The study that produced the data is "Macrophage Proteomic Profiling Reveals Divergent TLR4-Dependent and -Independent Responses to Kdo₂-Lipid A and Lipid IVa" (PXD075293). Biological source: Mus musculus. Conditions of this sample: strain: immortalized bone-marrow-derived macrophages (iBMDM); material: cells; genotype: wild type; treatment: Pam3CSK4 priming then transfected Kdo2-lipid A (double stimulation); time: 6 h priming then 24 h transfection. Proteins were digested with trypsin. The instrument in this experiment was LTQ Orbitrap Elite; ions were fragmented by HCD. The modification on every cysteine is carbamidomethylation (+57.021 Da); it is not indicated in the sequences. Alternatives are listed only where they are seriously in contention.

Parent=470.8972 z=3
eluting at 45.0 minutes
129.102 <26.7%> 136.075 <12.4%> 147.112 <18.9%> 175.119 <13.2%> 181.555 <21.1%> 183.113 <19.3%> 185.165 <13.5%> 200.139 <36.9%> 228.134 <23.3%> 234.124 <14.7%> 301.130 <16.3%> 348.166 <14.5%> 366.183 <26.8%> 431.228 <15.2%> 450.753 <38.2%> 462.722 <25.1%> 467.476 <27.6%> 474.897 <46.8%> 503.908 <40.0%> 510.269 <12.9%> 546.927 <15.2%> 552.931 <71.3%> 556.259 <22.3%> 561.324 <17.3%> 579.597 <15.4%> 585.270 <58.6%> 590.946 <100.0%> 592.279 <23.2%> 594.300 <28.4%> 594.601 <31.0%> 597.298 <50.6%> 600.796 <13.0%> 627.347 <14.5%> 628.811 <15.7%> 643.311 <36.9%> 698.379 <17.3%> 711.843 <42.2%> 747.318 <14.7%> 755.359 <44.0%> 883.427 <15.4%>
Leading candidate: NIYHNTASSTFR
Confidence: fairly confident
Mods: none | Chemical formula: C61H91N19O20 | Monoisotopic mass: 1409.6688 Da | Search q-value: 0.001 | Neutral mass: 1409.670 Da | Specificity: one end was not made by the enzyme | Order taken from the database: N1-I2, Y3-H4, N5-A7, S9-F11
Peak assignments: 136.08 [Imm-Y]; 175.12 [y1]; 200.14 [a2]; 228.13 [b2]; 510.27 [y4]; 592.28 [y10^2]; 597.30 [y5]; 883.43 [y8]